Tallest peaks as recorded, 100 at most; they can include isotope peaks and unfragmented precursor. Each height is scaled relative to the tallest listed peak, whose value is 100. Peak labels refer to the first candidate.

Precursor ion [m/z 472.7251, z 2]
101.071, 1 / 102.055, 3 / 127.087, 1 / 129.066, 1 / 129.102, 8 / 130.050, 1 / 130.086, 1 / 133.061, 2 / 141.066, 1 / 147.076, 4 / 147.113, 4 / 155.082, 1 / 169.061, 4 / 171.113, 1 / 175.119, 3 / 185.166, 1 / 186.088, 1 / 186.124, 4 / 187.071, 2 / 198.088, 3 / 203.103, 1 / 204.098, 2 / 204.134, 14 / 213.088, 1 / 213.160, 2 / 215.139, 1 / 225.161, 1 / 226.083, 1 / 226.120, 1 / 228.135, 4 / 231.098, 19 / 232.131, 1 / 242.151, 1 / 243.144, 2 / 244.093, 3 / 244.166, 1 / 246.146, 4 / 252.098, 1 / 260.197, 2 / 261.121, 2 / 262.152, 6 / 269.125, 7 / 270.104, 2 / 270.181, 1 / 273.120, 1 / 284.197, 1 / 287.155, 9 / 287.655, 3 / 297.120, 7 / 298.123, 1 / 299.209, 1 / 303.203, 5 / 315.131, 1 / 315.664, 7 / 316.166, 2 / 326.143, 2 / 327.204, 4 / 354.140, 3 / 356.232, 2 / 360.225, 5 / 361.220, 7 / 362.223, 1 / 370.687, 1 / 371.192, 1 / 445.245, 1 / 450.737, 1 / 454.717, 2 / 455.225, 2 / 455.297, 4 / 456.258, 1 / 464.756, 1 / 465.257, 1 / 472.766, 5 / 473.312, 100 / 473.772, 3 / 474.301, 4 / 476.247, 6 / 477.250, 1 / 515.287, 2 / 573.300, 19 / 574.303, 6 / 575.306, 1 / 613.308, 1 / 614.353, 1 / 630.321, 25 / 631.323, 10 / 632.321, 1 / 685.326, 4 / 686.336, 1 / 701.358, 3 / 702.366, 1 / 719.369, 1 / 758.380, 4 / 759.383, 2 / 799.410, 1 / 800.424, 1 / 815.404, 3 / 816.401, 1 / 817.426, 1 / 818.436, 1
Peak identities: 101.071 = internal GA-CO; 102.055 = a1; 127.087 = internal GP-CO; 129.066 = internal GA; 155.082 = internal GP; 169.061 = b2-H2O; 175.119 = y1; 186.088 = internal GGA; 187.071 = b2; 213.088 = internal PD; 226.083 = b3-H2O; 226.120 = internal AGP; 244.093 = b3; 262.152 = y2; 287.155 = y5(2+); 287.655 = y5(2+) isotope; 297.120 = b4-H2O; 298.123 = b4-H2O isotope; 315.131 = b4; 315.664 = y6(2+); 316.166 = y6(2+) isotope; 354.140 = b5-H2O; 361.220 = y3; 362.223 = y3 isotope; 370.687 = y8-H2O(2+); 371.192 = y8-H2O(2+) isotope; 476.247 = y4; 477.250 = y4 isotope; 573.300 = y5; 574.303 = y5 isotope; 575.306 = y5 2nd isotope; 630.321 = y6; 631.323 = y6 isotope; 632.321 = y6 2nd isotope; 701.358 = y7; 702.366 = y7 isotope; 758.380 = y8; 759.383 = y8 isotope; 815.404 = y9; 816.401 = y9 isotope
Possible identities:
  EGGAGPDVSR, probability 99%
Precursor mass error: -0.3 ppm
Explained intensity: 38%
Precursor neutral mass: 943.436 Da

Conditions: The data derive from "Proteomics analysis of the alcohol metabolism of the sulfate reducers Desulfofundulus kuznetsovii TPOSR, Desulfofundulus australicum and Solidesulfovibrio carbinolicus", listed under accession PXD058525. The enzyme used for digestion was trypsin. Which instrument and fragmentation? Orbitrap Exploris 480 and HCD.